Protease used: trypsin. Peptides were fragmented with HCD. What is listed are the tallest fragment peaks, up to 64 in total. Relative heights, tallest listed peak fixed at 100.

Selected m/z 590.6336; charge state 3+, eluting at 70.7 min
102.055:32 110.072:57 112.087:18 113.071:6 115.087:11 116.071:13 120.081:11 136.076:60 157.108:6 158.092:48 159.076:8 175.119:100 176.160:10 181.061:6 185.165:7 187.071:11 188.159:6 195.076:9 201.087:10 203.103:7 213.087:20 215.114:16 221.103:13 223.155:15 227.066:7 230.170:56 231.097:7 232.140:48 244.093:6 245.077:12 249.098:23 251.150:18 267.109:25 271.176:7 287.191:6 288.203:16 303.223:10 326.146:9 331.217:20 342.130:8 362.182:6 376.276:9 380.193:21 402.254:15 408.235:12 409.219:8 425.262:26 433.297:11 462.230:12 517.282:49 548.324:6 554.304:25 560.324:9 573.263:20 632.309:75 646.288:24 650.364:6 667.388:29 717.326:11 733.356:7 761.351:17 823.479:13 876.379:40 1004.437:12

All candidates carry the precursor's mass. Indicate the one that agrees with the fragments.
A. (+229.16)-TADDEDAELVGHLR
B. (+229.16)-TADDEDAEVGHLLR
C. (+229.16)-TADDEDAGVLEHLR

Final answer: C, (+229.16)-TADDEDAGVLEHLR. How many b and y ions match? 10 for A, 9 for B and 13 for C.

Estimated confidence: 0.99
Assigned peaks: 175.119 is y1; 632.309 is b4; 110.072 is Imm-H; 230.170 is tag ion; 517.282 is b3; 158.092 is y1-NH3; 876.379 is b6; 102.055 is Imm-E; 667.388 is y5; 425.262 is y3; 554.304 is y4; 267.109 is internal-EH; 249.098 is internal-EH-H2O; 380.193 is internal-LEH; 331.217 is b1; 251.150 is internal-HL; 112.087 is Imm-R-NH3; 761.351 is b5; 288.203 is y2; 223.155 is internal-HL-CO; 402.254 is b2; 823.479 is y7; 245.077 is internal-DE; 408.235 is y3-NH3; 1004.437 is b8; 187.071 is internal-AD; 303.223 is a1; 159.076 is internal-AD-CO; 271.176 is y2-NH3; 733.356 is a5; 227.066 is internal-DE-H2O; 244.093 is internal-DAG; 650.364 is y5-NH3; 362.182 is internal-LEH-H2O; 157.108 is y1-H2O